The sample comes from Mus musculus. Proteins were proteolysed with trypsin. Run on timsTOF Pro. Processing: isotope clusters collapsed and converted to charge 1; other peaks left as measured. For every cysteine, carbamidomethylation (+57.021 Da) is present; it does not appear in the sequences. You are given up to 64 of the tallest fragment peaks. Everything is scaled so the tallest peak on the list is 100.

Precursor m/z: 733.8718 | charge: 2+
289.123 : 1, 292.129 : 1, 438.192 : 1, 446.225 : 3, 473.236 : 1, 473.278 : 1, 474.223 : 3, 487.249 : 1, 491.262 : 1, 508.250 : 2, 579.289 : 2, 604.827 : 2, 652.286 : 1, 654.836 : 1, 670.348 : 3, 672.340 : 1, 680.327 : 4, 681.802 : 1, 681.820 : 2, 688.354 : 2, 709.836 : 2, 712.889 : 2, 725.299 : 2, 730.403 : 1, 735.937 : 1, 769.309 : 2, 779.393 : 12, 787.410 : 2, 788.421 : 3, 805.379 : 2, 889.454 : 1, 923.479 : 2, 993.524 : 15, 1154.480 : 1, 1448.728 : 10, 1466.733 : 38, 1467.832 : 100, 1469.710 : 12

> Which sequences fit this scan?
1. SATDVK(hib)VTADM(ox)VK	strong

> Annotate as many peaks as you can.
446.225 = a5; 474.223 = b5; 508.250 = y4; 579.289 = y5; 654.836 = y11 2+; 670.348 = b6-H2O; 680.327 = y6; 688.354 = b6; 779.393 = y7; 787.410 = b7; 993.524 = y8; 1466.733 = precursor

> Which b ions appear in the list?
b5, b6 and b7.

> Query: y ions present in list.
y4, y5, y6, y7, y8 and y11.